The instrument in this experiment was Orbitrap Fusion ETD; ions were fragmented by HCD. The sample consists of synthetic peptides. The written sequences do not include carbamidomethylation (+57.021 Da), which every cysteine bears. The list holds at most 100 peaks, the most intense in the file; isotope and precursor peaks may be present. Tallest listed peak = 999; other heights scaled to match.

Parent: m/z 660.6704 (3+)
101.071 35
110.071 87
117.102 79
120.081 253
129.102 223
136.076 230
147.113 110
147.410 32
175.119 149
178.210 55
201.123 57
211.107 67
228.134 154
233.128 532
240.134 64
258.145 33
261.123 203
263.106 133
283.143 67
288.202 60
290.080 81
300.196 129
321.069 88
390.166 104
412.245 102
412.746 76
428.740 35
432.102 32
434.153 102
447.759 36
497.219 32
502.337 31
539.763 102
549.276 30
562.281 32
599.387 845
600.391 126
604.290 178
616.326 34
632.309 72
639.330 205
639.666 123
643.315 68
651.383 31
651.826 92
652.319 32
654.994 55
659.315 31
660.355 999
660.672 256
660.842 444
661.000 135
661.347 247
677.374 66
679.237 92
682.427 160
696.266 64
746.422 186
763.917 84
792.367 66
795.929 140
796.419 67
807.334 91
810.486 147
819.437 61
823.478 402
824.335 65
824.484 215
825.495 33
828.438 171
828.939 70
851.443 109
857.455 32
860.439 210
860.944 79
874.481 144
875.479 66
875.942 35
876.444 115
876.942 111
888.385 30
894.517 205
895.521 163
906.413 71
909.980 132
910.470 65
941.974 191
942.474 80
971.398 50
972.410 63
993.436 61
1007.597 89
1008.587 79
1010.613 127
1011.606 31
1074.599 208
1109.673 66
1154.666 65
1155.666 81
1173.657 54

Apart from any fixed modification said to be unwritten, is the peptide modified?
Yes. What should be reported: oxidation on M11.

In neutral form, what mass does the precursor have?
Computed: 1978.989 Da. Method: (m/z − 1.00728) × 3.

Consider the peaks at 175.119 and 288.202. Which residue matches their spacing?
The interval measures 113.083 and matches leucine or isoleucine (L/I), residue mass 113.084.

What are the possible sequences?
#1 PYECEKVSIQM[Oxidation]PTIIR [0.99]

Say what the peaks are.
175.119 -> y1, 288.202 -> y2, 502.337 -> y4, 599.387 -> y5, 300.196 -> y5^2+, 746.422 -> y6, 874.481 -> y7, 1074.599 -> y9, 1173.657 -> y10, 651.383 -> y11^2+, 795.929 -> y13^2+, 860.439 -> y14^2+, 941.974 -> y15^2+, 261.123 -> b2, 390.166 -> b3, 679.237 -> b5, 807.334 -> b6, 906.413 -> b7, 993.436 -> b8, 497.219 -> b8^2+, 682.427 -> y6-CH4SO, 810.486 -> y7-CH4SO, 857.455 -> y7-NH3, 428.740 -> y7-H2O^2+, 1109.673 -> y10-CH4SO, 1155.666 -> y10-H2O, 763.917 -> y13-CH4SO^2+, 828.438 -> y14-CH4SO^2+, 851.443 -> y14-H2O^2+, 909.980 -> y15-CH4SO^2+, 888.385 -> b7-H2O, 233.128 -> a2, 639.330 -> parent-CH4SO^3+, 654.994 -> parent-NH3^3+, 660.672 -> parent^3+, 201.123 -> int SI, 240.134 -> int EK-H2O, 258.145 -> int EK, 290.080 -> int EC, 101.071 -> immonium Q, 136.076 -> immonium Y, 600.391 -> y5 isotope, 639.666 -> parent-CH4SO^3+ isotope, 661.000 -> parent^3+ isotope, 796.419 -> y13^2+ isotope, 828.939 -> y14-CH4SO^2+ isotope, 860.944 -> y14^2+ isotope, 875.479 -> y7 isotope, 910.470 -> y15-CH4SO^2+ isotope, 942.474 -> y15^2+ isotope

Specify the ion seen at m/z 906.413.
The peak at m/z 906.413 is the ion b7, which here means the first 7 residues (PYECEKV), charge 1+.